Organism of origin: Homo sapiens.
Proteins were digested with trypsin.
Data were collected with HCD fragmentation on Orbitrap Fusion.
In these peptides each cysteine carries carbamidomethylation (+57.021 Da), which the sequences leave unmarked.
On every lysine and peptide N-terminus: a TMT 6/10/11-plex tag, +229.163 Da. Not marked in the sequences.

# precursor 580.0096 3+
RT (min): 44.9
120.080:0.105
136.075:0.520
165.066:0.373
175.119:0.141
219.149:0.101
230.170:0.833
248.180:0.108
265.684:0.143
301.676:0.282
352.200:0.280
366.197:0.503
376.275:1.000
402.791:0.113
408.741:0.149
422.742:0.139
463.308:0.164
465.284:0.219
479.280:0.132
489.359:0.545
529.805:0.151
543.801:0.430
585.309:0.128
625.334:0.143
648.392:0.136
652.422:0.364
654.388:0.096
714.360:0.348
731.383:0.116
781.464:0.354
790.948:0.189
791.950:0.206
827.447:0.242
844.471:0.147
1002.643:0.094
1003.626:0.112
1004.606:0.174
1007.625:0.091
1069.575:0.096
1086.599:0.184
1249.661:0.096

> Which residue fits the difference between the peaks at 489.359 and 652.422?
Between the peaks lies a gap of 163.063, matching tyrosine (Y), for which the residue mass is 163.063.

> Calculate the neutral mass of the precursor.
Result 1737.007 Da; calc: (m/z − 1.00728) × 3.

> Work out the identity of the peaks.
376.275 = y1, 489.359 = y2, 652.422 = y3, 781.464 = y4, 1007.625 = y6, 301.676 = b3(2+), 731.383 = b4, 366.197 = b4(2+), 844.471 = b5, 422.742 = b5(2+), 479.280 = b6(2+), 1086.599 = b7, 543.801 = b7(2+), 1249.661 = b8, 625.334 = b8(2+), 714.360 = b4-NH3, 827.447 = b5-NH3, 1069.575 = b7-NH3, 136.075 = imm. Y, 230.170 = intact tag

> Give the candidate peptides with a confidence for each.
{"TRDELIEYIK": "99%"}